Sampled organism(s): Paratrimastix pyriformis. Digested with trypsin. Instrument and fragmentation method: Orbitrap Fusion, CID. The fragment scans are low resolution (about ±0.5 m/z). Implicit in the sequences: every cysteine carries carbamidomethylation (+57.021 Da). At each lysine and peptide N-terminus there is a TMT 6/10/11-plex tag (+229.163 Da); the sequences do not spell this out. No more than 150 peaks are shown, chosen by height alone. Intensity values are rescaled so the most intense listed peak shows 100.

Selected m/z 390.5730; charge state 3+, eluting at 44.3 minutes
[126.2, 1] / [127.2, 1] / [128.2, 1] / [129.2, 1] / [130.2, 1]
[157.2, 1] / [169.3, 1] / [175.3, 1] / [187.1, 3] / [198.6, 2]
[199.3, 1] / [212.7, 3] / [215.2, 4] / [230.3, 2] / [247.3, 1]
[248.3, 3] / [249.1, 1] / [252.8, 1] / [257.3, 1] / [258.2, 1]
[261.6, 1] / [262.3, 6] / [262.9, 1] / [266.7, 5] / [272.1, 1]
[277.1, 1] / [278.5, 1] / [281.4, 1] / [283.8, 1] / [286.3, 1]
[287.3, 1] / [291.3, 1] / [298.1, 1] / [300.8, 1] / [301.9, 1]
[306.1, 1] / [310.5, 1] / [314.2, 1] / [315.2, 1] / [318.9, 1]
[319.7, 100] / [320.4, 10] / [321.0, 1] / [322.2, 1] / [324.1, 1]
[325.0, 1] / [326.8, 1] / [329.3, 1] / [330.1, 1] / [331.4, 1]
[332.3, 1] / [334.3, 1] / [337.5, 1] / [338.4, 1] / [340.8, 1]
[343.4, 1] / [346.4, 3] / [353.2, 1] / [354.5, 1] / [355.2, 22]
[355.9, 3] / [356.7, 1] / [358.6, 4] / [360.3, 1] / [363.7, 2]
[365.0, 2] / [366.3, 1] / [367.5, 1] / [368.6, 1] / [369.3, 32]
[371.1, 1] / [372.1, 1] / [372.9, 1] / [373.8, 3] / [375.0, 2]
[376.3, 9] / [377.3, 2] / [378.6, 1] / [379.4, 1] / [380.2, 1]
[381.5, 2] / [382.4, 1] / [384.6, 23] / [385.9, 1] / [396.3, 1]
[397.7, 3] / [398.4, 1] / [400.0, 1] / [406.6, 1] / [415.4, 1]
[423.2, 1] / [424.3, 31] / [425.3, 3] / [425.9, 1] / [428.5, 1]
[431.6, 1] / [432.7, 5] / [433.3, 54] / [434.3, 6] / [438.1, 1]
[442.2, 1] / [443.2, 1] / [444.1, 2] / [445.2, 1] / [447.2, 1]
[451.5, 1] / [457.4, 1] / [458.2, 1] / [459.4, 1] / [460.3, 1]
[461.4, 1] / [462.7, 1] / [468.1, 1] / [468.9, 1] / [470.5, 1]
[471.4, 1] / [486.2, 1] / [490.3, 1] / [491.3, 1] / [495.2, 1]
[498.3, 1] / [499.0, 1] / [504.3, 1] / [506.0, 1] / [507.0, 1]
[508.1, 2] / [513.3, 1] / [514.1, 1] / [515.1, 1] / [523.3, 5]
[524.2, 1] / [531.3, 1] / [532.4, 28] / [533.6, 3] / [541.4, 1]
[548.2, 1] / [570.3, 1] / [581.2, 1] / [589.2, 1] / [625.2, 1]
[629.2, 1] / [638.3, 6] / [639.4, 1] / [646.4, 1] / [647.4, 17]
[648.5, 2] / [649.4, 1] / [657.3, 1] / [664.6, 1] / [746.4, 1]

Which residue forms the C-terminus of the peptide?
Lysine (K).

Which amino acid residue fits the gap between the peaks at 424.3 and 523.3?
A residue mass of 99.1, that of valine (V), matches the observed gap of 99.0.

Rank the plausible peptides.
GHVDVGK, confident, 99%

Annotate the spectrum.
* 319.7 = b4++
* 433.3 = y2
* 369.3 = b5++
* 424.3 = b2
* 532.4 = y3
* 384.6 = precursor-H2O+++
* 647.4 = y4
* 376.3 = y1
* 434.3 = y2 isotope
* 262.3 = b3++
* 638.3 = b4
* 523.3 = b3
* 266.7 = y3++
* 212.7 = b2++
* 373.8 = y5++
* 397.7 = b6++
* 425.3 = b2 isotope
* 648.5 = y4 isotope
* 377.3 = y1 isotope
* 639.4 = b4 isotope
* 524.2 = b3 isotope

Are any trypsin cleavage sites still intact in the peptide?
No.

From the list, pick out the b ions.
b2, b3, b4, b5 and b6.

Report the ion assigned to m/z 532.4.
That peak, m/z 532.4, is y3: the last 3 residues (VGK), charge 1+.